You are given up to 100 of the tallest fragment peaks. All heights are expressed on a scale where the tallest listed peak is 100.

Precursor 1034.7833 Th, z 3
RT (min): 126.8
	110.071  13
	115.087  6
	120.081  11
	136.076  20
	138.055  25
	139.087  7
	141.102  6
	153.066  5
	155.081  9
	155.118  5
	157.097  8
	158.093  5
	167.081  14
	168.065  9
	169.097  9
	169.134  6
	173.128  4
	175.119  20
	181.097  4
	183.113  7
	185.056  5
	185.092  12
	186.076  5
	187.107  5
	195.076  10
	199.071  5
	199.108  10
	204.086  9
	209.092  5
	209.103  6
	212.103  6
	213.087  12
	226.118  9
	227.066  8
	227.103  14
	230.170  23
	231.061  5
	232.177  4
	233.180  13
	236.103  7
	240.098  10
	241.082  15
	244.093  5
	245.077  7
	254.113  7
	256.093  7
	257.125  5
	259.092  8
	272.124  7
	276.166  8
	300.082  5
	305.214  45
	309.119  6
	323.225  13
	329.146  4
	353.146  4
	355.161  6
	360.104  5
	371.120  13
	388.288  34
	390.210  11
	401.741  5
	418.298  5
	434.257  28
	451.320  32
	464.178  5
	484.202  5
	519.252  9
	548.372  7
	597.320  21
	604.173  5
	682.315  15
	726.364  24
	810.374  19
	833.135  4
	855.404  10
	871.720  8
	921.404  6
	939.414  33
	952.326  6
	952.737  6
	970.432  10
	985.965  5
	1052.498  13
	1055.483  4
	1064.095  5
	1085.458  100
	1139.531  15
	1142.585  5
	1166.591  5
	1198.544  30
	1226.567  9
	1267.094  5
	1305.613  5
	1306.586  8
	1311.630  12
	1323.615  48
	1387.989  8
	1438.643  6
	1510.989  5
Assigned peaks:
- y1 +R, 175.119
- y2 +T, 276.166
- y3 +N, 390.210
- y4 +E, 519.252
- y5 +Y, 682.315
- y6 +Q, 810.374
- y7 +E, 939.414
- y8 +I, 1052.498
- y9 +S, 1139.531
- y10 +S, 1226.567
- y11 +P, 1323.615
- y12 +D, 1438.643
- b1 +[TMTpro]-E, 434.257
- b2 +Y, 597.320
- b3 +E, 726.364
- b4 +E, 855.404
- b5 +D, 970.432
- b6 +D, 1085.458
- b7 +I, 1198.544
- b8 +L, 1311.630
- y1-NH3, 158.093
- y7-H2O, 921.404
- y11-H2O, 1305.613
- y11-NH3, 1306.586
- int. PS-CO, 157.097
- int. PS-H2O, 167.081
- int. PS, 185.092
- int. DP, 213.087
- int. ED-H2O, 227.066
- int. DD, 231.061
- int. EE-H2O, 241.082
- int. EN, 244.093
- int. ED, 245.077
- int. PSS-H2O, 254.113
- int. EE, 259.092
- int. PSS, 272.124
- int. EDD, 360.104
- Imm-Y, 136.076
- whole tag, 305.214
Top candidate: [TMTpro]-EYEEDDILAS[Phospho]DDPSSIEQYENTR
How sure: 99%
Error: +2.6 ppm
Explained intensity: 56%
Protein match: Trimethylguanosine synthase (TGS1, Q96RS0)
Organism: Homo sapiens
Neutral mass: 3101.328 Da

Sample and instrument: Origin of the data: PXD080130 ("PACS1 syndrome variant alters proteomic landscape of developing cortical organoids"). This sample is of Homo sapiens origin. Experimental condition: material: cortical organoids. Protein digestion was performed with trypsin. Mass spectrometer: Orbitrap Fusion Lumos. Fragmentation method: HCD.